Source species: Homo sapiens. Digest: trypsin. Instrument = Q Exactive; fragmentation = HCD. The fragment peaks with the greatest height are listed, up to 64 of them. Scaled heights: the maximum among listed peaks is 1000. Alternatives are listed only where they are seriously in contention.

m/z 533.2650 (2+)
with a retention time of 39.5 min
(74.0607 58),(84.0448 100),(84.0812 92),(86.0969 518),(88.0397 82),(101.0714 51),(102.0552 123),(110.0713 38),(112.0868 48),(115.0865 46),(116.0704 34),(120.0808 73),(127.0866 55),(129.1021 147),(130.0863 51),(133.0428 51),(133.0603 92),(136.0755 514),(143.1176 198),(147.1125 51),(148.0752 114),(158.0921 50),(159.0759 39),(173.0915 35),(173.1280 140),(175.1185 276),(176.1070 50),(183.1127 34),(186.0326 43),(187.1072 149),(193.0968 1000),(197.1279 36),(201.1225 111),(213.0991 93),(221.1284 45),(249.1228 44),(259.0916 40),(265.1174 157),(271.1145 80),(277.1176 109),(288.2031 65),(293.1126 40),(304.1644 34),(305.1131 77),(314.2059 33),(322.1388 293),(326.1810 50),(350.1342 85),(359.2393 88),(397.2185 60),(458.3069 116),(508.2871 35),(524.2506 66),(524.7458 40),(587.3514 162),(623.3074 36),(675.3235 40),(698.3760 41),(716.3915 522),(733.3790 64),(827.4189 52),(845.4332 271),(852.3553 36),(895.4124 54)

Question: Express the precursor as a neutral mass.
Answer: 1064.515 Da; that is (m/z − 1.00728) times 2.

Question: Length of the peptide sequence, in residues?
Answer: The peptide has 8 residues.

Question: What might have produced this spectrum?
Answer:
1) (cam)-YEEEVALR | fairly confident

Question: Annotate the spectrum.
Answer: 175.1185 (y1) | 288.2031 (y2) | 359.2393 (y3) | 458.3069 (y4) | 587.3514 (y5) | 716.3915 (y6) | 845.4332 (y7) | 350.1342 (b2) | 158.0921 (y1-NH3) | 698.3760 (y6-H2O) | 827.4189 (y7-H2O) | 193.0968 (a1) | 322.1388 (a2) | 524.7458 (parent-NH3(2+)) | 259.0916 (int. EE) | 84.0448 (imm(E-H2O)) | 86.0969 (imm(L/I)) | 102.0552 (imm(E)) | 112.0868 (imm(R-NH3)) | 136.0755 (imm(Y))

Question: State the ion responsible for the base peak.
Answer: Peak at m/z 193.0968, assigned a1: the first residue (Y), charge 1+, minus CO.

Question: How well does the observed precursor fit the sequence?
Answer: Theoretical m/z 533.2642; mass error +1.5 ppm.

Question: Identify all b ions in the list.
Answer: b2.

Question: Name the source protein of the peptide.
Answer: Keratin, type II cuticular Hb3 (KRT83, P78385), residues 199 to 206 (other genes whose proteins hold it: 2).